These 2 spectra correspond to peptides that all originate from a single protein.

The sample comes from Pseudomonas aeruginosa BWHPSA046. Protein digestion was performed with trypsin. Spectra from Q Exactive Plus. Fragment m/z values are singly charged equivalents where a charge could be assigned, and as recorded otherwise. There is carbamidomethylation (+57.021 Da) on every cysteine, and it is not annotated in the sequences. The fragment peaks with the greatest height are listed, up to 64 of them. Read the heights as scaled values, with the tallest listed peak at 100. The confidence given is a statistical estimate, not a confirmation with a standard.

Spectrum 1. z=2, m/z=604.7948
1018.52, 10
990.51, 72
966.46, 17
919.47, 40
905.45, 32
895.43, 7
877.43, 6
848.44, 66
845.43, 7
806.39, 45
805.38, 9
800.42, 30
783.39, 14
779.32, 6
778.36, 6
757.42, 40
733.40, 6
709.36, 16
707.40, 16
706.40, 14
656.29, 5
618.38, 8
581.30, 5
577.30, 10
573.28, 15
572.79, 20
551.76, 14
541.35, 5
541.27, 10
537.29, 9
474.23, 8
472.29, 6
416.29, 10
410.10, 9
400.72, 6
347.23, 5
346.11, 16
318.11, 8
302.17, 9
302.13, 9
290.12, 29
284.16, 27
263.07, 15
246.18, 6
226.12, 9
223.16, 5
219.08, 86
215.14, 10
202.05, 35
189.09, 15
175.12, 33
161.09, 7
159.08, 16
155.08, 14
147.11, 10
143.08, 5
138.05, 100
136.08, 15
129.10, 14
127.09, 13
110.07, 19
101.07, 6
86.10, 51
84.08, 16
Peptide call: AM[Oxidation]AAN[Deamidated]DTTGLVK [confident]
Peak assignments:
1018.52, 10 "?"
990.51, 72 "y10"
966.46, 17 "?"
919.47, 40 "y9"
905.45, 32 "?"
895.43, 7 "?"
877.43, 6 "?"
848.44, 66 "y8"
845.43, 7 "?"
806.39, 45 "?"
805.38, 9 "?"
800.42, 30 "?"
783.39, 14 "?"
779.32, 6 "?"
778.36, 6 "?"
757.42, 40 "?"
733.40, 6 "y7"
709.36, 16 "?"
707.40, 16 "?"
706.40, 14 "?"
656.29, 5 "?"
618.38, 8 "y6"
581.30, 5 "?"
577.30, 10 "?"
573.28, 15 "?"
572.79, 20 "?"
551.76, 14 "?"
541.35, 5 "?"
541.27, 10 "?"
537.29, 9 "?"
474.23, 8 "?"
472.29, 6 "?"
416.29, 10 "y4"
410.10, 9 "?"
400.72, 6 "?"
347.23, 5 "?"
346.11, 16 "?"
318.11, 8 "?"
302.17, 9 "?"
302.13, 9 "?"
290.12, 29 "b3"
284.16, 27 "?"
263.07, 15 "?"
246.18, 6 "y2"
226.12, 9 "b3-CH4SO"
223.16, 5 "?"
219.08, 86 "b2"
215.14, 10 "?"
202.05, 35 "?"
189.09, 15 "?"
175.12, 33 "?"
161.09, 7 "?"
159.08, 16 "?"
155.08, 14 "b2-CH4SO"
147.11, 10 "y1"
143.08, 5 "?"
138.05, 100 "?"
136.08, 15 "?"
129.10, 14 "y1-H2O"
127.09, 13 "?"
110.07, 19 "?"
101.07, 6 "?"
86.10, 51 "immonium L/I"
84.08, 16 "immonium K-NH3"

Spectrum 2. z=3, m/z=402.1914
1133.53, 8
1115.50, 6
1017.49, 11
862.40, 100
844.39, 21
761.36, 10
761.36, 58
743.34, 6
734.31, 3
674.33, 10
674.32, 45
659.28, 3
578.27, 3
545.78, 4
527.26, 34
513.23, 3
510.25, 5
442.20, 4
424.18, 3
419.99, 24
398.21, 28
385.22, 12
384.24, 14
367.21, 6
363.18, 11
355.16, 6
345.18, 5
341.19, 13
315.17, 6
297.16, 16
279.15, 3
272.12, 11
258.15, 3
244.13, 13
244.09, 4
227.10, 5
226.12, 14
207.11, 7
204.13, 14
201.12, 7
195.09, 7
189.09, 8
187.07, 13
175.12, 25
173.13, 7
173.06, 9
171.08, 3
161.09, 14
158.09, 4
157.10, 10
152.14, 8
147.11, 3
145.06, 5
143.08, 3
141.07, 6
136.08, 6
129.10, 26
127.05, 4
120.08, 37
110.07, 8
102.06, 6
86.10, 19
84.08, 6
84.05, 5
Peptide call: AN[Deamidated]GVTSFEGHGK [confident]
Peak assignments:
1133.53, 8 "y11"
1115.50, 6 "y11-H2O"
1017.49, 11 "?"
862.40, 100 "y8"
844.39, 21 "y8-H2O"
761.36, 10 "?"
761.36, 58 "y7"
743.34, 6 "y7-H2O"
734.31, 3 "?"
674.33, 10 "?"
674.32, 45 "y6"
659.28, 3 "?"
578.27, 3 "?"
545.78, 4 "?"
527.26, 34 "y5"
513.23, 3 "b6-H2O"
510.25, 5 "?"
442.20, 4 "?"
424.18, 3 "?"
419.99, 24 "?"
398.21, 28 "y4"
385.22, 12 "?"
384.24, 14 "?"
367.21, 6 "?"
363.18, 11 "?"
355.16, 6 "?"
345.18, 5 "int. GVTS"
341.19, 13 "y3"
315.17, 6 "?"
297.16, 16 "?"
279.15, 3 "?"
272.12, 11 "int. N[Deamidated]GV"
258.15, 3 "int. GVT"
244.13, 13 "?"
244.09, 4 "b3"
227.10, 5 "?"
226.12, 14 "?"
207.11, 7 "?"
204.13, 14 "y2"
201.12, 7 "int. VT"
195.09, 7 "int. GH"
189.09, 8 "int. TS"
187.07, 13 "b2"
175.12, 25 "?"
173.13, 7 "int. VT-CO"
173.06, 9 "int. N[Deamidated]G"
171.08, 3 "int. TS-H2O"
161.09, 14 "int. TS-CO"
158.09, 4 "?"
157.10, 10 "int. GV"
152.14, 8 "?"
147.11, 3 "y1"
145.06, 5 "int. N[Deamidated]G-CO"
143.08, 3 "?"
141.07, 6 "?"
136.08, 6 "?"
129.10, 26 "y1-H2O"
127.05, 4 "?"
120.08, 37 "immonium F"
110.07, 8 "immonium H"
102.06, 6 "immonium E"
86.10, 19 "?"
84.08, 6 "immonium K-NH3"
84.05, 5 "immonium E-H2O"

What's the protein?
Dihydrolipoyl dehydrogenase (lpdG, Q9I3D1).

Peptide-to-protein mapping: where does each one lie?
ANGVTSFEGHGK (112-123), AMAANDTTGLVK (393-404).

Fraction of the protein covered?
In residues: 24 of 478, or 5%.